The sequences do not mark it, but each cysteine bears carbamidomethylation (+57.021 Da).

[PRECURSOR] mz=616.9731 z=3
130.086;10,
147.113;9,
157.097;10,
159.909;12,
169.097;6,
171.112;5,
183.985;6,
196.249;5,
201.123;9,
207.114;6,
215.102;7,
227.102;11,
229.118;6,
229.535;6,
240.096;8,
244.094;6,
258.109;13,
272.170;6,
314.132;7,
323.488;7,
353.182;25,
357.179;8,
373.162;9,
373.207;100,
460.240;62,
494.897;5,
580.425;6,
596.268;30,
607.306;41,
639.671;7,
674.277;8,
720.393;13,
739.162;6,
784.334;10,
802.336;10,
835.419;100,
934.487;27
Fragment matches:
  147.113 y1 +K
  373.207 y3 +PE
  460.240 y4 +S
  607.306 y5 +F
  720.393 y6 +L
  835.419 y7 +D
  934.487 y8 +V
  258.109 b2 +EQ
  802.336 b7
  130.086 y1-NH3
  240.096 b2-H2O
  353.182 b3-H2O
  596.268 b5-H2O
  784.334 b7-H2O
  171.112 GL internal
  201.123 DL-CO internal
  215.102 VD internal
  227.102 PE internal
  229.118 DL internal
  244.094 QD internal
  314.132 SPE internal
  357.179 LQD internal
Candidate sequences:
1. EQLQDMGLVDLFSPEK [very strong, 99%]
Calculated mass: 1847.8975 Da; Error: -0.0 ppm; Species: Homo sapiens; Measured neutral mass: 1847.897 Da

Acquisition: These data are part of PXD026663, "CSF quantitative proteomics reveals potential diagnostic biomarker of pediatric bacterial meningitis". The sample is from Homo sapiens. Enzymatic digestion was performed using trypsin. The measurements were made on Q Exactive. Multiply charged fragments may be listed at their singly charged m/z, since the data were charge-deconvoluted.